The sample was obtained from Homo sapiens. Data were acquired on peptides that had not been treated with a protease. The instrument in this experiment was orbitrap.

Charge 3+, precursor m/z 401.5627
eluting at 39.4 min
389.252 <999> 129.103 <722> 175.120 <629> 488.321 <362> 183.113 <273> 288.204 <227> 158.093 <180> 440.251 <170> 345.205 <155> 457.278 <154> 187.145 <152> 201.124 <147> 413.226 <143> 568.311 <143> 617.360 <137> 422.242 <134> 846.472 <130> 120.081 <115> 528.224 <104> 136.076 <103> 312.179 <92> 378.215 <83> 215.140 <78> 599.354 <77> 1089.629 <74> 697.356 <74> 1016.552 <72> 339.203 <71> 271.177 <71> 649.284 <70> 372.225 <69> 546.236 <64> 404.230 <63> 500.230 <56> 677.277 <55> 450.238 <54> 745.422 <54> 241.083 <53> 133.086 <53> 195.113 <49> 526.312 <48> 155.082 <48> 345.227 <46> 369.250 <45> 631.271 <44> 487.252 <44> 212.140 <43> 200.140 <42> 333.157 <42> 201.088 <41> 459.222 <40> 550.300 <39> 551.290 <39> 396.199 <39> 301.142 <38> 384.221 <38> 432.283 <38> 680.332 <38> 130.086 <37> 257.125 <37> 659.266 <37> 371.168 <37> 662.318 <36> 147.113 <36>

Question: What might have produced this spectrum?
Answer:
  EVKTQEVTLR (prob. 0.99)

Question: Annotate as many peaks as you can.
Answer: y1-NH3 158.093, y1 175.120, int TL-CO 187.145, a2 201.124, int TL 215.140, y2-NH3 271.177, y2 288.204, b3-H2O 339.203, y3-NH3 372.225, y3 389.252, b4-H2O 440.251, int VKTQ 457.278, int KTQE 487.252, y4 488.321, b5-H2O 568.311, y5-H2O 599.354, y5 617.360, b6-H2O 697.356, y6 745.422, y7 846.472